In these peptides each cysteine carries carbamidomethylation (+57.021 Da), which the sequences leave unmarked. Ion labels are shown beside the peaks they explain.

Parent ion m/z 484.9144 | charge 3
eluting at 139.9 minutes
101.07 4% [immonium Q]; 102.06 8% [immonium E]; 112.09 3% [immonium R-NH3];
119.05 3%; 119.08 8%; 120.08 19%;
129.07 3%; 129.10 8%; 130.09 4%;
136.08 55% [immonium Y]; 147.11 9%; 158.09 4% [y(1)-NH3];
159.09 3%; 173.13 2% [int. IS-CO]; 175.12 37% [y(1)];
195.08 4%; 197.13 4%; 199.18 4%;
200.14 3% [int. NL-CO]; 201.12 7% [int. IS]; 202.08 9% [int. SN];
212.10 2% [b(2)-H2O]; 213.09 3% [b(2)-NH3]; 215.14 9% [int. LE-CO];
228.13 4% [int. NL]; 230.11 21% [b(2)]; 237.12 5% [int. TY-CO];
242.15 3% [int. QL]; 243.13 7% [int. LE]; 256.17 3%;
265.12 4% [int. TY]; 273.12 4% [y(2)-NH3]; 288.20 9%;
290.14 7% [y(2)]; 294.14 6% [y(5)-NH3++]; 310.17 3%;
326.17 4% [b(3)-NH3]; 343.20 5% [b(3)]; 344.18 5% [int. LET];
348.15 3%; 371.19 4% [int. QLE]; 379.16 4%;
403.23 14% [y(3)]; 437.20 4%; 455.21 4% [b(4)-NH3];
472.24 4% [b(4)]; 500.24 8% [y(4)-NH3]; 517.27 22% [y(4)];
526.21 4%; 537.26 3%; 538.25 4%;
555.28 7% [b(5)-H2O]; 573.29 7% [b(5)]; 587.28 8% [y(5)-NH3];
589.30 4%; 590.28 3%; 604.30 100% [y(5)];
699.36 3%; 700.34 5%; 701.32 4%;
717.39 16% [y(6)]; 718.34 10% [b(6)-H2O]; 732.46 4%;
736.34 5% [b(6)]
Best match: TQLETYISNLDR (99%)
Monoisotopic mass: 1451.7256 Da; Precursor mass error: -2.9 ppm; Share of listed intensity explained: 77%; Measured neutral mass: 1451.721 Da; Residues the ladder does not order: T1-Q2

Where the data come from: The biological source of the sample is Homo sapiens. Experimental condition: material: colorectal tissue, microdissected cells (FFPE); clinical group: cancer. The digest was prepared with trypsin. The fragments were produced by HCD.